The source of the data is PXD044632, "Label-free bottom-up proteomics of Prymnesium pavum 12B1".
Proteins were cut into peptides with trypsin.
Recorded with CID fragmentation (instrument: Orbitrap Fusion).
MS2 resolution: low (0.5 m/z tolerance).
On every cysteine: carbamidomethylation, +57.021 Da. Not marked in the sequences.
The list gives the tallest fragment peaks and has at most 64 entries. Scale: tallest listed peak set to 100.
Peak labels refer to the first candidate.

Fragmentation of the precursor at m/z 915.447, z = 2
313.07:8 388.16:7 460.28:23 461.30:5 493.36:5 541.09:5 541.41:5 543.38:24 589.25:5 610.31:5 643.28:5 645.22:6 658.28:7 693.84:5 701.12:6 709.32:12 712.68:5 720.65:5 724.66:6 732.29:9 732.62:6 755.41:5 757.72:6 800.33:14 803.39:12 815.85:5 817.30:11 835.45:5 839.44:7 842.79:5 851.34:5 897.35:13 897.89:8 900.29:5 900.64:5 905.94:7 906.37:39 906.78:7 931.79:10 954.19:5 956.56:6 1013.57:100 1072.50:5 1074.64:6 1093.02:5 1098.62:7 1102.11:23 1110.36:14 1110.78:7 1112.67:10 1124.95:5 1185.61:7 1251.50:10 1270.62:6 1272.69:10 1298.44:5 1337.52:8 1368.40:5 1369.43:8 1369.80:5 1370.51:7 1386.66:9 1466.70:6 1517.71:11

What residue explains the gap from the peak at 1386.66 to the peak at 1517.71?
That is a gap of 131.05, so it matches methionine (M) (residue mass 131.04).

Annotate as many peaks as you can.
y11 1013.57
precursor-H2O++ 906.37
b7-NH3 800.33
b8-NH3 897.35
y9 803.39
b7 817.30
y15 1517.71
y12 1112.67
y13 1272.69
y8 732.29
y14 1386.66
b3 313.07
y4 388.16
b11 1185.61
b10 1098.62
y7 645.22
b6-NH3 701.12
b5-NH3 541.41
y16++ 815.85
y14++ 693.84

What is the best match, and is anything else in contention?
1. QALMNCVPLASAADAAAR (confidence 0.99)

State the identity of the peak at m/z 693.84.
The peak at m/z 693.84 is y14++: the last 14 residues (NCVPLASAADAAAR), charge 2+.

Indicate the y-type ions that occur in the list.
y4, y7, y8, y9, y11, y12, y13, y14, y15 and y16.

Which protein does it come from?
Peptidase C1A papain C-terminal domain-containing protein (AB1Y20_021769, A0AB34JMH1), residues 110 to 127.

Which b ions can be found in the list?
b3, b7, b10 and b11.